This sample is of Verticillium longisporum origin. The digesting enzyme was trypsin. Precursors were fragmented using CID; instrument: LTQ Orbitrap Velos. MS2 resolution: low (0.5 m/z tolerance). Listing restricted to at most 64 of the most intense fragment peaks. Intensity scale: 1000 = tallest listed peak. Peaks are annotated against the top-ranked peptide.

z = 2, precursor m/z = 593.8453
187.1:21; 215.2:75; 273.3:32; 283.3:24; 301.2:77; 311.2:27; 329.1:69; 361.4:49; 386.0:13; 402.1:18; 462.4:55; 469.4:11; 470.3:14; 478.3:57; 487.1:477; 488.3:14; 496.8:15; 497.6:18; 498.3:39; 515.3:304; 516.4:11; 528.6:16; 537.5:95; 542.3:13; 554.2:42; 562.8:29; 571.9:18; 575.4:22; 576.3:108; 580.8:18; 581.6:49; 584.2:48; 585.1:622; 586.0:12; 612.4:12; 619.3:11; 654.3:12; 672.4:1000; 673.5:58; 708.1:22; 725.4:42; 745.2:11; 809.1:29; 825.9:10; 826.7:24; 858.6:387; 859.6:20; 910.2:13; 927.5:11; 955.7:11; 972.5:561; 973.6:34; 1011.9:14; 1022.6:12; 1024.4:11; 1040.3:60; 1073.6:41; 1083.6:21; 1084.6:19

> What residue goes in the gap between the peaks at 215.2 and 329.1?
The separation is 113.9, consistent with asparagine (N) at residue mass 114.0.

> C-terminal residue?
It is lysine (K).

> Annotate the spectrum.
361.4 y3, 462.4 y4, 575.4 y5, 672.4 y6, 858.6 y7, 972.5 y8, 487.1 y8++, 1073.6 y9, 537.5 y9++, 215.2 b2, 329.1 b3, 515.3 b4, 725.4 b6, 826.7 b7, 311.2 b3-H2O, 498.3 b4-NH3, 187.1 a2, 301.2 a3, 585.1 precursor-H2O++, 516.4 b4 iso1, 673.5 y6 iso1, 859.6 y7 iso1, 973.6 y8 iso1

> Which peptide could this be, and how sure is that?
{"LTNWPITTLK": 0.99}

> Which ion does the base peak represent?
m/z 672.4 = y6; the last 6 residues (PITTLK), charge 1+.

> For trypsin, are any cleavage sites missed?
No.

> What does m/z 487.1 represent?
The ion observed at m/z 487.1 is y8++. It represents the last 8 residues (NWPITTLK), charge 2+.